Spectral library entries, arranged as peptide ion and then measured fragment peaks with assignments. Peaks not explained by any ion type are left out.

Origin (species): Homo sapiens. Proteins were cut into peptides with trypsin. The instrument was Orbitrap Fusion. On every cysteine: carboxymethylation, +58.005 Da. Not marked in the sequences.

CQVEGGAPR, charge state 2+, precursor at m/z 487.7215
peak_mz:129.066, rel:5, id:internal-GA
peak_mz:134.027, rel:28, id:a1
peak_mz:175.119, rel:12, id:y1
peak_mz:255.146, rel:22, id:y2-NH3
peak_mz:272.071, rel:29, id:b2-H2O
peak_mz:272.173, rel:15, id:y2
peak_mz:273.056, rel:9, id:b2-NH3
peak_mz:290.082, rel:68, id:b2
peak_mz:343.210, rel:5, id:y3
peak_mz:371.141, rel:6, id:b3-H2O
peak_mz:389.151, rel:7, id:b3
peak_mz:400.233, rel:10, id:y4
peak_mz:457.255, rel:82, id:y5
peak_mz:568.285, rel:8, id:y6-H2O
peak_mz:586.299, rel:100, id:y6
peak_mz:685.368, rel:95, id:y7
peak_mz:796.404, rel:10, id:y8-NH3
Reliability: 99%

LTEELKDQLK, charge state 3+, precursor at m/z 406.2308
peak_mz:129.103, rel:100, id:y1-H2O
peak_mz:130.087, rel:45, id:y1-NH3
peak_mz:147.114, rel:62, id:y1
peak_mz:187.146, rel:32, id:a2
peak_mz:203.104, rel:95, id:internal-TE-CO
peak_mz:213.089, rel:24, id:internal-TE-H2O
peak_mz:215.141, rel:17, id:b2
peak_mz:231.099, rel:85, id:internal-TE
peak_mz:241.084, rel:19, id:internal-EE-H2O
peak_mz:242.188, rel:13, id:y2-H2O
peak_mz:244.095, rel:28, id:internal-DQ
peak_mz:259.095, rel:16, id:internal-EE
peak_mz:260.199, rel:24, id:y2
peak_mz:357.179, rel:13, id:internal-DQL
peak_mz:360.144, rel:32, id:internal-TEE
peak_mz:370.248, rel:14, id:y3-H2O
peak_mz:371.233, rel:24, id:y3-NH3
peak_mz:372.738, rel:13, id:y6²⁺
peak_mz:388.259, rel:20, id:y3
peak_mz:428.255, rel:30, id:y7-H2O²⁺
peak_mz:485.277, rel:23, id:y4-H2O
peak_mz:492.777, rel:29, id:y8-H2O²⁺
peak_mz:503.288, rel:64, id:y4
peak_mz:552.306, rel:34, id:y9²⁺
peak_mz:631.383, rel:61, id:y5
peak_mz:744.469, rel:53, id:y6
peak_mz:855.501, rel:18, id:y7-H2O
peak_mz:856.494, rel:15, id:y7-NH3
peak_mz:873.511, rel:53, id:y7
Reliability: 99%

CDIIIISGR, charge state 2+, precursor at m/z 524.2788
peak_mz:134.027, rel:8, id:a1
peak_mz:158.093, rel:8, id:y1-NH3
peak_mz:175.119, rel:12, id:y1
peak_mz:249.055, rel:17, id:a2
peak_mz:277.049, rel:83, id:b2
peak_mz:302.149, rel:8, id:y3-NH3
peak_mz:319.174, rel:9, id:y3
peak_mz:390.135, rel:34, id:b3
peak_mz:432.259, rel:46, id:y4
peak_mz:545.344, rel:100, id:y5
peak_mz:658.429, rel:86, id:y6
peak_mz:771.513, rel:15, id:y7
Reliability: 99%

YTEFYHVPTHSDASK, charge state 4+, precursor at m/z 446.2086
peak_mz:110.072, rel:30, id:imm H
peak_mz:120.081, rel:9, id:imm F
peak_mz:129.103, rel:12, id:y1-H2O
peak_mz:130.087, rel:8, id:y1-NH3
peak_mz:136.076, rel:100, id:imm Y
peak_mz:147.114, rel:9, id:y1
peak_mz:203.104, rel:16, id:internal-TE-CO
peak_mz:231.099, rel:12, id:internal-TE
peak_mz:234.147, rel:5, id:y2
peak_mz:249.125, rel:4, id:y7³⁺
peak_mz:301.132, rel:13, id:internal-YH
peak_mz:305.184, rel:8, id:y3
peak_mz:322.656, rel:5, id:y6²⁺
peak_mz:400.201, rel:7, id:internal-YHV
peak_mz:421.707, rel:9, id:y8²⁺
peak_mz:448.202, rel:16, id:internal-FYH
peak_mz:507.245, rel:13, id:y5
peak_mz:538.230, rel:6, id:internal-PTHSD
peak_mz:609.269, rel:5, id:internal-PTHSDA
peak_mz:644.305, rel:9, id:y6
peak_mz:745.355, rel:5, id:y7
peak_mz:824.396, rel:6, id:y8-H2O
peak_mz:842.406, rel:36, id:y8
peak_mz:941.474, rel:6, id:y9
Reliability: 99%